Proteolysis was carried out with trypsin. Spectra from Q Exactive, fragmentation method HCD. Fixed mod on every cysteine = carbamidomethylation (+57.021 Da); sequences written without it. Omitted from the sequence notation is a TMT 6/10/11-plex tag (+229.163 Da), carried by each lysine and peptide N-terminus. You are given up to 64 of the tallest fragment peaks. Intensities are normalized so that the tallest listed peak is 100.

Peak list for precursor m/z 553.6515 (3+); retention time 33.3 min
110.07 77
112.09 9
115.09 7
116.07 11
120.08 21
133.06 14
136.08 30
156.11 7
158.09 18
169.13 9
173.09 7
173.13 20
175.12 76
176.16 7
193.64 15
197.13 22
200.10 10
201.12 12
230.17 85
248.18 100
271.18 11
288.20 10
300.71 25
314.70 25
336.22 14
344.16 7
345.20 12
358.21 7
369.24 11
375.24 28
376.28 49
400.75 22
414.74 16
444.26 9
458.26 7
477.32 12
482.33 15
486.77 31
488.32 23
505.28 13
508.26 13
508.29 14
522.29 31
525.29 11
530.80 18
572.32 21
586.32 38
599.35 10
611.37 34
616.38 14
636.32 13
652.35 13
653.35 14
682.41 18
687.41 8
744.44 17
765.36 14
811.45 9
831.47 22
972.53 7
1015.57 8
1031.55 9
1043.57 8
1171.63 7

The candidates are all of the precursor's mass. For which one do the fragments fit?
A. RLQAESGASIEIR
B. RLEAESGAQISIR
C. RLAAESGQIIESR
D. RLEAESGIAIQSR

Option B: RLEAESGAQISIR. b and y ion matches: 3 for A, 19 for B, 2 for C and 11 for D.

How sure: 99%
What each peak is:
175.12	y1
288.20	y2
375.24	y3
488.32	y4
616.38	y5
687.41	y6
744.44	y7
831.47	y8
1031.55	y10
193.64	b1²⁺
314.70	b3²⁺
414.74	b5²⁺
458.26	b6²⁺
972.53	b7
486.77	b7²⁺
1043.57	b8
522.29	b8²⁺
1171.63	b9
586.32	b9²⁺
158.09	y1-NH3
271.18	y2-NH3
358.21	y3-NH3
599.35	y5-NH3
482.33	b2-NH3
611.37	b3-NH3
682.41	b4-NH3
811.45	b5-NH3
1015.57	a8
173.13	internal IS-CO
200.10	internal AQ
201.12	internal IS
344.16	internal SGAQ
112.09	R-NH3 immonium
230.17	whole tag